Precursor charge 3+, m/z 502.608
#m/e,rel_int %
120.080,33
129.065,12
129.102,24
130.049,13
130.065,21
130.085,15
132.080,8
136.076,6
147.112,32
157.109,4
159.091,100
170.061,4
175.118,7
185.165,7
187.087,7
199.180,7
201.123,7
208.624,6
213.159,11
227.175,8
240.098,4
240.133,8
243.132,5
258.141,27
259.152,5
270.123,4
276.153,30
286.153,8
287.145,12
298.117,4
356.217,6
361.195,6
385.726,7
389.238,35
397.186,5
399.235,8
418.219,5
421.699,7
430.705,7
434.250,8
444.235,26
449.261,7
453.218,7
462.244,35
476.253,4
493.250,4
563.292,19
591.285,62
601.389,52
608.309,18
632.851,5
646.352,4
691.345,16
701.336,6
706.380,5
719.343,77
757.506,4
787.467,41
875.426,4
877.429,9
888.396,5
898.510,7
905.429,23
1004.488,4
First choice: RFGTEQWVLLEK
ID confidence: confident
Close rivals: -
Modifications: none
Theoretical neutral mass: 1504.8038 Da
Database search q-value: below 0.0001
Organism: Caenorhabditis elegans
Residues the ladder does not order: R1-G3
Explained peaks:
159.091: immonium W
719.343: b_6
591.285: b_5
601.389: y_5
787.467: y_6
462.244: b_4
389.238: y_3
120.080: immonium F
147.112: y_1
276.153: y_2
258.141: y_2-H2O
444.235: b_4-H2O
129.102: y_1-H2O
905.429: b_7
563.292: a_5
691.345: a_6
130.085: y_1-NH3
213.159: internal VL
877.429: a_7
434.250: a_4
286.153: internal WV
399.235: internal WVL
227.175: internal LL
453.218: b_7(2+)
449.261: y_7-H2O(2+)
185.165: internal VL-CO
199.180: internal LL-CO
385.726: y_6-NH3(2+)
356.217: internal LLE
701.336: b_6-H2O
361.195: b_3
888.396: b_7-NH3
243.132: internal LE
1004.488: b_8

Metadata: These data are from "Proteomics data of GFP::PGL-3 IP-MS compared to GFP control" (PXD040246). The sample originates from Caenorhabditis elegans. Conditions of this sample: material: embryos; treatment: heat stress (26 °C); extract: GFP-Trap immunoprecipitation. enzyme=trypsin. Recorded with HCD fragmentation (instrument: Orbitrap Exploris 480).